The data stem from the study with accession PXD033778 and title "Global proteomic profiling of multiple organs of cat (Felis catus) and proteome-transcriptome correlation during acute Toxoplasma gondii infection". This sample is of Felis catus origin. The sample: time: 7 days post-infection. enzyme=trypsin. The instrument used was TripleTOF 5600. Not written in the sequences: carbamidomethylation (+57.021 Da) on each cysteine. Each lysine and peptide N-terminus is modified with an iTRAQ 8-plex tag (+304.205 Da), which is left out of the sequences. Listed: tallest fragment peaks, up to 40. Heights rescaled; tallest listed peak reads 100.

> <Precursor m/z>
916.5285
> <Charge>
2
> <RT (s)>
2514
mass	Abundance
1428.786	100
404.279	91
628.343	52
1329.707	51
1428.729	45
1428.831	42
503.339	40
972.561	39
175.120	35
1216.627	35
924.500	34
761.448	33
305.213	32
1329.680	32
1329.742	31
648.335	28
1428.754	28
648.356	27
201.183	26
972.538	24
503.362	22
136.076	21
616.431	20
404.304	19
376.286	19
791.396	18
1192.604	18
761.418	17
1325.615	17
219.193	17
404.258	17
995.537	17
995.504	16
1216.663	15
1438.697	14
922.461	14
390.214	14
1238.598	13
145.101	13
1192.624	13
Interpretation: VVIEDEQLVLGASR (prob. 0.99)
PTMs: only the fixed ones
Formula: C73[13C]7H138N21[15N]O26
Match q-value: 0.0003
Protein: Toll-like receptor 9 (TWF2, A0ABI8A3K9)
Residues: 30-43
Species: Felis catus
Stretches of unproven order: E4-D5, E6-V9, G11-S13
Ions assigned: 175.120 y1, 305.213 intact tag, 376.286 a1, 390.214 y4, 404.279 b1, 616.431 b3, 972.538 y9, 1216.627 y11, 1329.707 y12, 1329.742 b9, 1428.754 y13